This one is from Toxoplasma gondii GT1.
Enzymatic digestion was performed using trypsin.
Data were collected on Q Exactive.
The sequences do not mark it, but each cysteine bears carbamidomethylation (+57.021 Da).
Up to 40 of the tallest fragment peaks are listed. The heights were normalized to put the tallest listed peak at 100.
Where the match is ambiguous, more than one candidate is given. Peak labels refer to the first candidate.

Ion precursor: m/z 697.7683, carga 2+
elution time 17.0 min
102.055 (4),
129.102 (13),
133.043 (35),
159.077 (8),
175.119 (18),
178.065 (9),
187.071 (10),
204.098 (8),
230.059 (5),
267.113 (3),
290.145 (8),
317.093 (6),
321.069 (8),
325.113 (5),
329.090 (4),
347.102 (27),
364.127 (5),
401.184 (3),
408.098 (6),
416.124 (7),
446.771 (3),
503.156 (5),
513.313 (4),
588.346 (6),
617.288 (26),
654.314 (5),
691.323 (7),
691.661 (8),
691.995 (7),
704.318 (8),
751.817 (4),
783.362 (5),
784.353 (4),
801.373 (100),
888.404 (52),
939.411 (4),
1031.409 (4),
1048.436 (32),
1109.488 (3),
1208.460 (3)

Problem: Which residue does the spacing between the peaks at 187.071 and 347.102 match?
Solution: gap=160.031; residue=cysteine (C) with carbamidomethylation; residue mass=160.031

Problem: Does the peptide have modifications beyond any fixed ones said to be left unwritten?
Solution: No modification to report.

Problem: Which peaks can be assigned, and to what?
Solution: 102.055 -> imm E, 133.043 -> imm C(cam), 159.077 -> a2, 175.119 -> y1, 187.071 -> b2, 290.145 -> y2, 321.069 -> internal CC, 329.090 -> b3-H2O, 347.102 -> b3, 408.098 -> internal CCS, 617.288 -> y5, 704.318 -> y6, 783.362 -> y7-H2O, 784.353 -> y7-NH3, 801.373 -> y7, 888.404 -> y8, 1031.409 -> y9-NH3, 1048.436 -> y9, 1208.460 -> y10

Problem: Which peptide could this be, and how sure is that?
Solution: DACCSPSPTEDR
Match confidence: 99%
Also possible: n/a

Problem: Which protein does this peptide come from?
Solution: ubiquitinyl hydrolase 1 (TGGT1_260510, S7W793), residues 153 to 164.

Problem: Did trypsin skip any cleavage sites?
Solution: Missed cleavages: none.

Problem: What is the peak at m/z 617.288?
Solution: The ion at m/z 617.288 is y5, corresponding to the last 5 residues (PTEDR), charge 1+.